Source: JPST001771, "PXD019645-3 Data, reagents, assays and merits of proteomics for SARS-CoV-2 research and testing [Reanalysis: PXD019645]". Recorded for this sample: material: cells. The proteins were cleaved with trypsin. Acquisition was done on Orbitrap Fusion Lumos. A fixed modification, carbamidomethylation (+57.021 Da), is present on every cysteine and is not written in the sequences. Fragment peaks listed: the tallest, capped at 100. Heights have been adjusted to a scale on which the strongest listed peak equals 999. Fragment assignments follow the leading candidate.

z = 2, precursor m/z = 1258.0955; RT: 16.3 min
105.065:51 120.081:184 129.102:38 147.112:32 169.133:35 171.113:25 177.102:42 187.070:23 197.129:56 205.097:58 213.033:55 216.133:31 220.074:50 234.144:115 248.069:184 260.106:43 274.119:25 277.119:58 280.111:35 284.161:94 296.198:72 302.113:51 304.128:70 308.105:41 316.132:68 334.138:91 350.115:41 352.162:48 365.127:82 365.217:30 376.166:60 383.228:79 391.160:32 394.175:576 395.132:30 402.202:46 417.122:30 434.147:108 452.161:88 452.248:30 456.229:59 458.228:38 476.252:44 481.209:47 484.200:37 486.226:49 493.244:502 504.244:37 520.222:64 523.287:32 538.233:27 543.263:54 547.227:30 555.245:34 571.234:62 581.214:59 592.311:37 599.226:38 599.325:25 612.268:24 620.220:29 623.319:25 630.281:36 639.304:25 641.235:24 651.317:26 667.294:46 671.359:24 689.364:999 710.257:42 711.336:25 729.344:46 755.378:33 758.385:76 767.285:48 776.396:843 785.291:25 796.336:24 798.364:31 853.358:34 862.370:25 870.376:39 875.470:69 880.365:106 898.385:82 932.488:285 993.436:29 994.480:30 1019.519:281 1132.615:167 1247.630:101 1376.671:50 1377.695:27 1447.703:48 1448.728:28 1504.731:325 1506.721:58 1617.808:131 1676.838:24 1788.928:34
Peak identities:
120.081,imm F
129.102,y1-H2O
147.112,y1
169.133,internal PV-CO
171.113,internal GL
177.102,internal FG-CO
187.070,internal EG
197.129,internal PV
205.097,internal FG
216.133,y2-H2O
220.074,a2
234.144,y2
248.069,b2
260.106,internal VC
277.119,internal FE
280.111,internal CF-CO
284.161,internal VSP
296.198,internal PVV
308.105,internal CF
334.138,internal GFE
352.162,internal FGF
365.127,internal CFG
376.166,y3-H2O
383.228,internal VSPV
391.160,internal GFEG
394.175,y3
434.147,b4-H2O
452.161,b4
456.229,internal PVVC
481.209,internal FGFE
493.244,y4
571.234,a5
581.214,b5-H2O
592.311,y5
599.226,b5
671.359,y6-H2O
689.364,y6
710.257,b6-H2O
758.385,y7-H2O
767.285,b7-H2O
776.396,y7
785.291,b7
870.376,a8
875.470,y8
880.365,b8-H2O
898.385,b8
932.488,y9
1019.519,y10
1132.615,y11
1247.630,y12
1376.671,y13
1447.703,y14
1504.731,y15
1617.808,y16
Putative peptide: SCFGFEGLLGAEDLSGVSPVVCSK
Assignment confidence: high, 99%
Mods: only the fixed ones
Chemical formula: C109H171N27O37S2
Precursor neutral mass: 2514.176 Da